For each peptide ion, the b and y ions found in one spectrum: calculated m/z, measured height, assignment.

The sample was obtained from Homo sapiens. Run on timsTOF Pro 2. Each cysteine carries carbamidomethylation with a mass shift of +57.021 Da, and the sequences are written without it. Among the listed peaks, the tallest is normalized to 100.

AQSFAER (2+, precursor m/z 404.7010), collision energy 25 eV
200.103 <14> = b2
287.135 <11> = b3
304.162 <5> = y2
375.199 <11> = y3
434.203 <8> = b4
522.267 <17> = y4
609.299 <100> = y5
737.358 <10> = y6

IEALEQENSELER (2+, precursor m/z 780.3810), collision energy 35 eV
243.134 <49> = b2
304.162 <30> = y2
314.171 <43> = b3
417.246 <44> = y3
427.255 <33> = b4
546.288 <19> = y4
556.298 <55> = b5
633.320 <25> = y5
684.356 <6> = b6
747.363 <38> = y6
813.399 <28> = b7
876.406 <100> = y7
1004.464 <73> = y8
1014.474 <18> = b9
1133.507 <56> = y9
1143.516 <12> = b10
1246.591 <15> = y10
1317.628 <8> = y11
1446.671 <30> = y12

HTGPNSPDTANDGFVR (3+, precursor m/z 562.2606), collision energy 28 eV
239.114 <5> = b2
254.119 <2> = b5^2
274.187 <9> = y2
296.135 <3> = b3
297.156 <4> = y5^2
297.635 <6> = b6^2
354.177 <4> = y6^2
389.696 <3> = y7^2
393.188 <10> = b4
403.675 <5> = b8^2
421.256 <6> = y3
440.220 <4> = y8^2
454.199 <16> = b9^2
478.277 <34> = y4
489.717 <5> = b10^2
507.231 <39> = b5
546.259 <32> = y10^2
546.739 <4> = b11^2
589.775 <6> = y11^2
593.304 <38> = y5
594.263 <67> = b6
604.252 <5> = b12^2
632.763 <3> = b13^2
691.316 <5> = b7
695.323 <1> = y13^2
706.297 <3> = b14^2
707.347 <100> = y6
723.834 <5> = y14^2
774.358 <2> = y15^2
778.384 <41> = y7
806.343 <29> = b8
879.432 <23> = y8
907.390 <12> = b9
978.428 <10> = b10
994.459 <17> = y9
1091.512 <10> = y10
1092.470 <3> = b11
1178.544 <2> = y11
1264.519 <1> = b13
1292.587 <2> = y12
1411.587 <1> = b14

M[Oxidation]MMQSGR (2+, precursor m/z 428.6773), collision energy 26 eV
232.140 <13> = y2
279.083 <10> = b2
319.172 <26> = y3
410.124 <15> = b3
447.231 <26> = y4
578.271 <100> = y5
709.312 <34> = y6

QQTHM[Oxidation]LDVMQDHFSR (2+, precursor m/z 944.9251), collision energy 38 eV
546.278 <83> = y4
642.266 <79> = b5
755.350 <100> = b6
789.364 <76> = y6
870.377 <63> = b7
920.404 <31> = y7
969.446 <54> = b8
1019.473 <66> = y8
1134.500 <46> = y9
1394.619 <51> = y11

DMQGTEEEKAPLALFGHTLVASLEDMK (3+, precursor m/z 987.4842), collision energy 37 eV
375.133 <56> = b3
533.202 <77> = b5
622.321 <96> = y11^2
722.339 <79> = y6
724.366 <58> = y13^2
793.376 <24> = y7
892.444 <76> = y8
921.495 <88> = y17^2
957.014 <100> = y18^2
1005.529 <11> = y9
1084.538 <68> = b20^2
1119.462 <47> = b10
1150.104 <63> = y21^2
1214.625 <91> = y22^2
1293.660 <47> = y24^2
1329.599 <62> = b12

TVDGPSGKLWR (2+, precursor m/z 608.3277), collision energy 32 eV
201.123 <5> = b2
316.150 <12> = b3
361.198 <6> = y2
373.172 <5> = b4
470.225 <5> = b5
474.282 <10> = y3
557.257 <4> = b6
602.377 <10> = y4
614.278 <2> = b7
659.399 <16> = y5
742.373 <5> = b8
746.431 <17> = y6
843.484 <43> = y7
855.457 <11> = b9
900.505 <36> = y8
1015.532 <100> = y9
1041.536 <4> = b10
1114.600 <2> = y10

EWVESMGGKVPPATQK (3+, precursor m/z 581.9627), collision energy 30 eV
316.129 <62> = b2
321.184 <49> = y6^2
370.719 <67> = y7^2
376.219 <25> = y3
491.788 <50> = y10^2
544.309 <30> = y5
557.308 <27> = y11^2
600.824 <44> = y12^2
641.362 <86> = y6
665.345 <100> = y13^2
714.879 <48> = y14^2
735.358 <32> = b14^2
740.430 <22> = y7
799.388 <44> = b15^2
807.919 <30> = y15^2
868.525 <46> = y8
925.547 <8> = y9
982.568 <9> = y10
1004.451 <52> = b9
1113.609 <37> = y11

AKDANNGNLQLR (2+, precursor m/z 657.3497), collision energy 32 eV
288.203 <71> = y2
315.166 <62> = b3
416.262 <61> = y3
500.246 <100> = b5
529.346 <64> = y4
614.289 <79> = b6
643.389 <68> = y5
671.311 <23> = b7
700.410 <68> = y6
785.354 <24> = b8
814.453 <94> = y7
898.438 <49> = b9
928.496 <62> = y8
999.533 <63> = y9
1114.560 <82> = y10
1139.580 <53> = b11